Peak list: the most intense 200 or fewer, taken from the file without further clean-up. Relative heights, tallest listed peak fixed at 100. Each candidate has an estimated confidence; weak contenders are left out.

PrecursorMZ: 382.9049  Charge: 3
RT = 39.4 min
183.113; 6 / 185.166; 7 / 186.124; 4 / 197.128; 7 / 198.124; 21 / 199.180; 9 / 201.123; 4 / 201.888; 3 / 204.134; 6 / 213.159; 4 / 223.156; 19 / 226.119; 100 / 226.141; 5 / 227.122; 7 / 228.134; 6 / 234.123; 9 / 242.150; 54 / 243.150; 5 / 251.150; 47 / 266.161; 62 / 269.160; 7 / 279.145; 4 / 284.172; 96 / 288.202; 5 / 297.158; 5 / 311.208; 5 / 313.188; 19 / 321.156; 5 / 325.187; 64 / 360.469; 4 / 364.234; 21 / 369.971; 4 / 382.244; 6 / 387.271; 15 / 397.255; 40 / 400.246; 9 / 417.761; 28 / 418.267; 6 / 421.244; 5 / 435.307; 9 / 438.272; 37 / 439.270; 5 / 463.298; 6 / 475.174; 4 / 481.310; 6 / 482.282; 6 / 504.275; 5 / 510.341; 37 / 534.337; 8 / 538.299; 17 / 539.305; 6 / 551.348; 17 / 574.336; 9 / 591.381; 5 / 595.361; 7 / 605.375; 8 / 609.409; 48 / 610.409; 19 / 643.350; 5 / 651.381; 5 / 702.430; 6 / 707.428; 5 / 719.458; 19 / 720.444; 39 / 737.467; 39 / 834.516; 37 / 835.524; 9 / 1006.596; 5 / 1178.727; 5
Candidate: AGLAPQVILHK
Posterior probability: 99%
Alternatives: none in contention
PTMs: none
Elemental formula: C53H91N15O13
Cleavages seen: 7 of 10
Protein match: Cytoplasmic dynein 2 heavy chain 1 (LMXM_33_4160, E9B5L1)
Residues: 393-403
Observed mass: 1145.693 Da
Peak annotations:
internal VI-28 185.17
internal PQ-28 198.12
internal VI 213.16
internal LH-28 223.16
internal PQ 226.12
internal PQ M+1 227.12
internal QV 228.13
b3 242.15
internal LH 251.15
y2-18 266.16
y2 284.17
internal APQ 297.16
b4 313.19
internal PQV 325.19
internal ILH 364.23
y3 397.26
y7^2 417.76
y7^2 M+1 418.27
internal PQVI 438.27
y4 510.34
b6 538.30
b6 M+1 539.31
y5 609.41
y5 M+1 610.41
y6-17 720.44
y6 737.47
y7 834.52
y7 M+1 835.52

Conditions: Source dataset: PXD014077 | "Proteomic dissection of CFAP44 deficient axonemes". Species: Leishmania mexicana MHOM/GT/2001/U1103. Sample conditions: strain: MHOM/GT/2001/U1103 Cas9 T7; material: flagellar skeletons (axonemes) of promastigotes; genotype: parental (Cas9 T7); extract: detergent- and salt-insoluble flagellar skeleton fraction. Digestion: trypsin. Acquired on Q Exactive with HCD.